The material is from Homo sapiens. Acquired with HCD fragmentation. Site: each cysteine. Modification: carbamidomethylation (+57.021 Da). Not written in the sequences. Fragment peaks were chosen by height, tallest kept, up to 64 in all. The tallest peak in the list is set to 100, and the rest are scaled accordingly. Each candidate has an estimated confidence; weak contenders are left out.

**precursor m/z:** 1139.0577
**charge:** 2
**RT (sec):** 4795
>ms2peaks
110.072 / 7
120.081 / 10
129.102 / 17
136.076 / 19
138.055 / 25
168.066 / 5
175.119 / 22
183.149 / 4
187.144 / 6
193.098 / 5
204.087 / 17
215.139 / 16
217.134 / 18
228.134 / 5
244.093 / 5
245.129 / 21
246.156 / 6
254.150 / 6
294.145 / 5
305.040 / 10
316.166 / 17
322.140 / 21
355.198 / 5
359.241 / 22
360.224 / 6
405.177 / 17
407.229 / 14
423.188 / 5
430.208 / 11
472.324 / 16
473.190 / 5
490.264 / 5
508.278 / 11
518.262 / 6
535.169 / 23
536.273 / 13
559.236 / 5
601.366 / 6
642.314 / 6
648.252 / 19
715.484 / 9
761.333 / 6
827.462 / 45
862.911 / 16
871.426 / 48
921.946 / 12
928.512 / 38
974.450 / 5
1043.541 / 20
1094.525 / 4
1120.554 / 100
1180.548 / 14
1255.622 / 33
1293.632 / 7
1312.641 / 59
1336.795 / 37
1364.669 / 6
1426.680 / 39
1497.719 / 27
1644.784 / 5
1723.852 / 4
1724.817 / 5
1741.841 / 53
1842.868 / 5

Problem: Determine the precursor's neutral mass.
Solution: M = (m/z − 1.00728) × 2 = 2276.101 Da.

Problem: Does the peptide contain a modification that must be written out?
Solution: No, there is none to report.

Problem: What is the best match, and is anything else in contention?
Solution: LTGYTPFANGPDDTPEEILAR
Confidence: very strong, 99%

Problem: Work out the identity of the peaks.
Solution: immonium F at 120.081, immonium Y at 136.076, y1 at 175.119, a2 at 187.144, b2 at 215.139, int(PF-CO) at 217.134, int(PF) at 245.129, y2 at 246.156, b3-H2O at 254.150, int(PFA) at 316.166, int(TGY) at 322.140, y3 at 359.241, int(TGYT) at 423.188, int(PFAN) at 430.208, y4 at 472.324, a5 at 508.278, b5-H2O at 518.262, b5 at 536.273, y5 at 601.366, y7 at 827.462, y16-NH3(2+) at 862.911, y16(2+) at 871.426, y17(2+) at 921.946, y8 at 928.512, y9 at 1043.541, y11 at 1255.622, y12 at 1312.641, y13 at 1426.680, y14 at 1497.719, y15 at 1644.784, y16-NH3 at 1724.817, y16 at 1741.841

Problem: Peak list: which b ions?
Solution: b2 and b5.

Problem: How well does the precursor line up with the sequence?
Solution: We calculate m/z 1139.0553, so the error is +2.1 ppm.

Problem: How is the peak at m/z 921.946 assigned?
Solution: Assignment for m/z 921.946: y17(2+), i.e. the last 17 residues (TPFANGPDDTPEEILAR), charge 2+.